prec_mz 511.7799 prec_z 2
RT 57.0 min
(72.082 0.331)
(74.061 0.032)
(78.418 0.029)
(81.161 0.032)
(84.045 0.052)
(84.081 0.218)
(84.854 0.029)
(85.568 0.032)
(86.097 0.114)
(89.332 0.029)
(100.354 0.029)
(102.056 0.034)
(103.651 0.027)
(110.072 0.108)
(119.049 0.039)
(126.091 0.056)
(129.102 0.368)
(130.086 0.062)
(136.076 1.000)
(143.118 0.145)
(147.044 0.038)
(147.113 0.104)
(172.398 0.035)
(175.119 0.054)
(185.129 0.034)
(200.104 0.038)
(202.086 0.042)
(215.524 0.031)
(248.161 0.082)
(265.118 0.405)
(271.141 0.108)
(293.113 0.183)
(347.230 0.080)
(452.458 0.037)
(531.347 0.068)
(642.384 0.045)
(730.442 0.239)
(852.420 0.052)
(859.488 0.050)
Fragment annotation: 72.082 = immonium V, 74.061 = immonium T, 84.045 = immonium E-H2O, 84.081 = immonium K-NH3, 86.097 = immonium L/I, 102.056 = immonium E, 129.102 = y1-H2O, 130.086 = y1-NH3, 136.076 = immonium Y, 147.113 = y1, 185.129 = AL internal, 200.104 = AQ internal, 248.161 = y2, 265.118 = a2, 271.141 = AQA internal, 293.113 = b2, 347.230 = y3, 531.347 = y5, 642.384 = y6-NH3, 730.442 = y7, 859.488 = y8
Top candidate: YEAQALVTK
Certainty: 0.99
Elemental formula: C46H75N11O15
Calculated mass: 1021.5444 Da
Intensity explained: 81%
Backbone bonds with an ion: 6 of 8
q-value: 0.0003
Protein: Ribosomal protein S9 (LtaPh_2314400, A0A640KID9)
Protein positions: 165-173
Protein's organism: Leishmania tarentolae
Neutral mass: 1021.545 Da
Residues the ladder does not order: A3-Q4, A5-L6

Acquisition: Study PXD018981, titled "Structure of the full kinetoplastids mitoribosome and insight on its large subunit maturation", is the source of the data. The study's record names Leishmania tarentolae and Trypanosoma cruzi cruzi. Peptides were produced with trypsin as the protease. The instrument in this experiment was Q Exactive.